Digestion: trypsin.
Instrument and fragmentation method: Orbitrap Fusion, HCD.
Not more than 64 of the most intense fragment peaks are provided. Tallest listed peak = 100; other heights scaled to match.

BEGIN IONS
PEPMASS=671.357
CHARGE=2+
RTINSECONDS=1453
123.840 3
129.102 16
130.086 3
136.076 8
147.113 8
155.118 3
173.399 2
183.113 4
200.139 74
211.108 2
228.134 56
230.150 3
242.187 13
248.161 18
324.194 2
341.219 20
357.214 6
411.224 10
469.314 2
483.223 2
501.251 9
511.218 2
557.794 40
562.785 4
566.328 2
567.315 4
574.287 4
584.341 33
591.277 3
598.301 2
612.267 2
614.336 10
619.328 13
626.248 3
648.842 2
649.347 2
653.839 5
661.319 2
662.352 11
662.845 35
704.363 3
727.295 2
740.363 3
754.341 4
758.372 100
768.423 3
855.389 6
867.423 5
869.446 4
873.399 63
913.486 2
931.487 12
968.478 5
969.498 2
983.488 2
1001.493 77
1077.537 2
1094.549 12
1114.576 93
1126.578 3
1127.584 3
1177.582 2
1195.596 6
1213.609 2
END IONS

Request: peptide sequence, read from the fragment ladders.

Taking the precursor at m/z 671.357 with its charge of 2+, we get a neutral mass of 1340.699 Da.

The y ladder begins at 19.018 (water plus a proton) and is read from the C-terminus:
y1 147.113: +128.095 = K
y2 248.161: +101.048 = T
y3 411.224: +163.063 = Y
y4 574.287: +163.063 = Y
y5 661.319: +87.032 = S
y6 758.372: +97.053 = P
y7 873.399: +115.027 = D
y8 1001.493: +128.094 = K
y9 1114.576: +113.083 = L/I
Mass difference, last y ion to MH+: 227.13 = a gap (could be A + R, or L/I + N, or Q + V, in either order)

The b series is read from the N-terminus and starts from a proton (1.007):
b2 228.134: +227.127 = a gap (could be A + R, or L/I + N, or Q + V, in either order)
b3 341.219: +113.085 = L/I
b4 469.314: +128.095 = K
b5 584.341: +115.027 = D
b7 768.423: +184.082 = a gap (could be P + S, in either order)
b8 931.487: +163.064 = Y
b9 1094.549: +163.062 = Y
b10 1195.596: +101.047 = T
MH+ - H2O - last b ion: 128.10 = K

That gives [gap 227.127]LKDPSYYTK; these steps do not settle the rest. Read L as L or I.

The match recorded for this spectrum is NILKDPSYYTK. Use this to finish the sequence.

Gap 227.127 -> NI (227.127)
Its calculated mass is 1340.698 Da, and the precursor gives 1340.699.

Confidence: firm
Assignments: 129.102 -> y1-H2O, 130.086 -> y1-NH3, 136.076 -> imm. Y, 147.113 -> y1, 200.139 -> a2, 211.108 -> b2-NH3, 228.134 -> b2, 230.150 -> y2-H2O, 242.187 -> int. LK, 248.161 -> y2, 324.194 -> b3-NH3, 341.219 -> b3, 357.214 -> int. LKD, 411.224 -> y3, 469.314 -> b4, 501.251 -> y8^2+, 511.218 -> int. PSYY, 557.794 -> y9^2+, 566.328 -> b5-H2O, 567.315 -> b5-NH3, 574.287 -> y4, 584.341 -> b5, 598.301 -> b10^2+, 612.267 -> int. PSYYT, 614.336 -> y10^2+, 661.319 -> y5, 662.352 -> precursor-H2O^2+, 662.845 -> precursor-NH3^2+, 740.363 -> y6-H2O, 758.372 -> y6, 768.423 -> b7, 855.389 -> y7-H2O, 873.399 -> y7, 913.486 -> b8-H2O, 931.487 -> b8, 983.488 -> y8-H2O, 1001.493 -> y8, 1094.549 -> b9, 1114.576 -> y9, 1177.582 -> b10-H2O, 1195.596 -> b10